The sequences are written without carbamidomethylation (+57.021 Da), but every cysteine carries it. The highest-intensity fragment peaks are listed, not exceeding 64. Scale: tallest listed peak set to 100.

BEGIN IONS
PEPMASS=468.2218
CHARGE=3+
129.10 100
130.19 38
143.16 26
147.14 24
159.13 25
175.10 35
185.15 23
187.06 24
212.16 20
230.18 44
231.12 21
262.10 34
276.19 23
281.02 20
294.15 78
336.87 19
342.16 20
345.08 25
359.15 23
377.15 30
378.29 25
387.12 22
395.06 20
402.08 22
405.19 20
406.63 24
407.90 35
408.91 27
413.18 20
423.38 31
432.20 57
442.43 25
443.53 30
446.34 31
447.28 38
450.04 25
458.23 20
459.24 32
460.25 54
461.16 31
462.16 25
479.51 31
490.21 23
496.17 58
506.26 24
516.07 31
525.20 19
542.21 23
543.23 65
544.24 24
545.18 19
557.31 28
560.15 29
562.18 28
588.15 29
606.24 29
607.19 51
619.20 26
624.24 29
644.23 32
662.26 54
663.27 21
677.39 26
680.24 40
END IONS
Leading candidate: KFTESSVQSDM[Oxidation]K
Probability: 99%
Mods: oxidation on M11
Formula: C58H95N15O23S
Calculated mass: 1401.6446 Da
Bonds covered: 7 of 11
Order taken from the database: K1-T3, S9-D10
Labelled peaks:
129.10  y1-H2O
147.14  y1
276.19  b2 or y2-H2O
294.15  y2
359.15  b3-H2O
377.15  b3
496.17  y4
506.26  b4
606.24  y5-H2O
624.24  y5
680.24  b6

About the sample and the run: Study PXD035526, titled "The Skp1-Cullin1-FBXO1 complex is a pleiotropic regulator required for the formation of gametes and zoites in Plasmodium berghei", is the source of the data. The biological source of the sample is Plasmodium berghei anka. The sample: strain: ANKA; extract: anti-HA co-immunoprecipitation. Fragment masses are of low resolution, good to about 0.5 m/z.